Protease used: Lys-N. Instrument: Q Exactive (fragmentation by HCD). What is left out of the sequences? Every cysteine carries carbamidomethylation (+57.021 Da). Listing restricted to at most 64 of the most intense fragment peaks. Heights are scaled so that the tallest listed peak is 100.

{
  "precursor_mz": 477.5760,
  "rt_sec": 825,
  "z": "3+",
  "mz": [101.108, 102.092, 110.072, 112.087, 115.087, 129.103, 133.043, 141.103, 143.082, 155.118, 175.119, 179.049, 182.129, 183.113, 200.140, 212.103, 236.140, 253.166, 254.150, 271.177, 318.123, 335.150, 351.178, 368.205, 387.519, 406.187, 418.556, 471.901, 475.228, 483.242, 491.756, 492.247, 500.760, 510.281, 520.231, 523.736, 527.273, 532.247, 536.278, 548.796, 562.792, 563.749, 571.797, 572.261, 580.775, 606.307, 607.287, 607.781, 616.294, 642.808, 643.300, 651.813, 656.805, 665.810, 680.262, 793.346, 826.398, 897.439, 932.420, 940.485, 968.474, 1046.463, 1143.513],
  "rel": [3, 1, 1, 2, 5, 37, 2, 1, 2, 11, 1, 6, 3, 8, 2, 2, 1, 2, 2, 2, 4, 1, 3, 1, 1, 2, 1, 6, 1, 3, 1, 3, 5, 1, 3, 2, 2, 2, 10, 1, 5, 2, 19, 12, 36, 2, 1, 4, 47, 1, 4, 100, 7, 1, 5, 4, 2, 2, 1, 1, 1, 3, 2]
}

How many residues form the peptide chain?
Residues: 12.

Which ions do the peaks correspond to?
179.05: y1 +C, 335.15: y2 +R, 406.19: y3 +A, 520.23: y4 +N, 680.26: y5 +C, 793.35: y6 +L, 475.23: y7^2 +R, 532.25: y8^2 +N, 580.78: y9^2 +P, 387.52: y9^3, 616.29: y10^2 +A, 651.81: y11^2 +A, 200.14: b2 +KA, 271.18: b3 +A, 318.12: y2-NH3, 932.42: y7-NH3, 1046.46: y8-NH3, 523.74: y8-NH3^2, 1143.51: y9-NH3, 572.26: y9-NH3^2, 607.78: y10-NH3^2, 643.30: y11-NH3^2, 182.13: b2-H2O, 183.11: b2-NH3, 253.17: b3-H2O, 254.15: b3-NH3, 101.11: a1, 471.90: prec-NH3^3, 115.09: int. AA-CO, 143.08: int. AA, 212.10: int. PN, 368.21: int. PNR, 112.09: R-NH3 immonium, 133.04: C(cam) immonium

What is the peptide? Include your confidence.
{"KAAPNRLCNARC": "99%"}